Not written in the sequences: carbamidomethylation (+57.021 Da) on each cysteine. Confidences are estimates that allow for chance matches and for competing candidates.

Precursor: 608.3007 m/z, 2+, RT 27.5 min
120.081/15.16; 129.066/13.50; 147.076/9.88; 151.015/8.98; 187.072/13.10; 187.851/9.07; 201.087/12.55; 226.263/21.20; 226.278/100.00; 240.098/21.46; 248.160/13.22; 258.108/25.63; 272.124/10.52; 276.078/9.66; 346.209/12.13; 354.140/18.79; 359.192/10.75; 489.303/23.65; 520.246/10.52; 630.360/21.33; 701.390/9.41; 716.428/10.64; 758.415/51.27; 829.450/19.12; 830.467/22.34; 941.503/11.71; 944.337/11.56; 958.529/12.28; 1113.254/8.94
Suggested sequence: ADAEAGAGGAVAGAK 0.99
Modified residues: none
Calculated monoisotopic mass: 1214.5891 Da
Explained intensity: 34%
From protein: Uncharacterized protein (CHLRE_12g513500v5, A0A2K3D3K4)
Residues: 779-793
Precursor neutral mass: 1214.587 Da
Residues the ladder does not order: A1-D2, G8-V11, A12-K15
Marked peaks: 187.072 = b2+ | 240.098 = b3-H2O+ | 258.108 = b3+ | 272.124 = internal AEA | 346.209 = y4+ | 630.360 = y8+ | 701.390 = y9+ | 758.415 = y10+ | 829.450 = y11+

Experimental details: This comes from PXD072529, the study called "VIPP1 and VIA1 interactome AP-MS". Species in the dataset: Synechocystis sp. PCC 6803 and Chlamydomonas reinhardtii. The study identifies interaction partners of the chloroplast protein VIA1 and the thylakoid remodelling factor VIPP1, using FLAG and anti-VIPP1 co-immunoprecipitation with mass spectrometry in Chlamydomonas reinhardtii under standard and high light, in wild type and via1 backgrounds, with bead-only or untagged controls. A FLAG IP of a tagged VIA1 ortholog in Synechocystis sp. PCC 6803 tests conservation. Recorded for this sample: extract: co-immunoprecipitation eluate, in-gel trypsin digest. enzyme=trypsin. The fragmentation method was HCD.